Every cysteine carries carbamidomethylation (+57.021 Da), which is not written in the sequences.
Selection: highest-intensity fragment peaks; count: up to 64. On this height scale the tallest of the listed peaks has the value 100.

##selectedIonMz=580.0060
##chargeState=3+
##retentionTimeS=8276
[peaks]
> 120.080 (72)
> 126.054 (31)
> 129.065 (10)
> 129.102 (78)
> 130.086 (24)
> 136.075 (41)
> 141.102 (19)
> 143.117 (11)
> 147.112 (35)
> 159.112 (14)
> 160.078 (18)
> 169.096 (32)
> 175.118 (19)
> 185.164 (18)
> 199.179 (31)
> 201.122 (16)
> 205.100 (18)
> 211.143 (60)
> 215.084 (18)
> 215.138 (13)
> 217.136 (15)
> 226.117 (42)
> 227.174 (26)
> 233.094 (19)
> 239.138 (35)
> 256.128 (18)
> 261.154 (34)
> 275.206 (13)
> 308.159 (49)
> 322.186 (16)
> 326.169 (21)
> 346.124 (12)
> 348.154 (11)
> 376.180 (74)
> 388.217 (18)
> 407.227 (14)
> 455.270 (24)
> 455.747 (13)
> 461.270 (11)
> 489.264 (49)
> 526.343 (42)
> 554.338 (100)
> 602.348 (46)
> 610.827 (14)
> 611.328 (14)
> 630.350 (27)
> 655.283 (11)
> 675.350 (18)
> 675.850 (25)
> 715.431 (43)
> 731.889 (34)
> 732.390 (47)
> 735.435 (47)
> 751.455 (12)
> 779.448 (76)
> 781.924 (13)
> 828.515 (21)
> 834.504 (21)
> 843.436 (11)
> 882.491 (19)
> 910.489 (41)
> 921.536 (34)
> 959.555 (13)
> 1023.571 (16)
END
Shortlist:
* RLQGVPQMLILLN(deam)GGK (confident)
Modified residues: deamidation on N13
Calculated mass: 1736.9971 Da
Matched intensity: 41%
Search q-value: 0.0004
Neutral mass: 1736.996 Da
Residues whose order the peaks leave open: R1-G4, P6-Q7
What each peak is: y1-18 at 129.102, y1-17 at 130.086, y1 at 147.112, y3 at 261.154, y4 at 376.180, b4 at 455.270, b8^2 at 455.747, y5 at 489.264, a5 at 526.343, b5 at 554.338, y6 at 602.348, y7 at 715.431, a7 at 751.455, b7 at 779.448, y8 at 828.515, a8 at 882.491, b8 at 910.489, y9 at 959.555, b9 at 1023.571

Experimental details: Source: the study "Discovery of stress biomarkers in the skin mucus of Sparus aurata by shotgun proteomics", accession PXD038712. The sample derives from Sparus aurata. Digestion was done with trypsin. The peptides were measured on Q Exactive.